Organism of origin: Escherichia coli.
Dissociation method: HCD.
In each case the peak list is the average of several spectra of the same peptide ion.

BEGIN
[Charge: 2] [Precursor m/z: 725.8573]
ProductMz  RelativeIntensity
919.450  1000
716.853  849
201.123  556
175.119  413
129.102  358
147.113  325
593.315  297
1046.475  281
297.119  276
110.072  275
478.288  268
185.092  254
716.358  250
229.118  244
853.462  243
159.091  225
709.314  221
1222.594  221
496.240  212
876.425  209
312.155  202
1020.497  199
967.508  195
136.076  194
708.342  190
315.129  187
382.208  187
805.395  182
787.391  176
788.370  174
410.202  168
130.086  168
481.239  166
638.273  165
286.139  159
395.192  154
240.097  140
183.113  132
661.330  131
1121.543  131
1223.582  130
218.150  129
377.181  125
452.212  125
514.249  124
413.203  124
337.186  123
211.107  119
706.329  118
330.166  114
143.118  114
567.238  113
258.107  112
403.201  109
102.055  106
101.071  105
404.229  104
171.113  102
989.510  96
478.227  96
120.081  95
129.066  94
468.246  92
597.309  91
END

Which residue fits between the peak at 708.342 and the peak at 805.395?
With a residue mass of 97.053, proline (P) matches the gap of 97.053.

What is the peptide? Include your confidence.
EQGIAFPN[Deamidated]DFRR
Posterior probability: 99%

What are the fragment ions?
y1	175.119
y3	478.288
y4	593.315
y5	708.342
y6	805.395
y6^2	403.201
y10^2	597.309
y11^2	661.330
b2	258.107
b3	315.129
y6-H2O	787.391
y6-NH3	788.370
b2-H2O	240.097
b3-H2O	297.119
b4-H2O	410.202
b5-H2O	481.239
a1	102.055
p-H2O^2	716.853
immonium Q	101.071
immonium F	120.081

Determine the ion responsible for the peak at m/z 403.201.
m/z 403.201, ion y6^2, the last 6 residues (PNDFRR), charge 2+.

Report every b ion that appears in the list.
b2 and b3.

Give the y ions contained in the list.
y1, y3, y4, y5, y6, y10 and y11.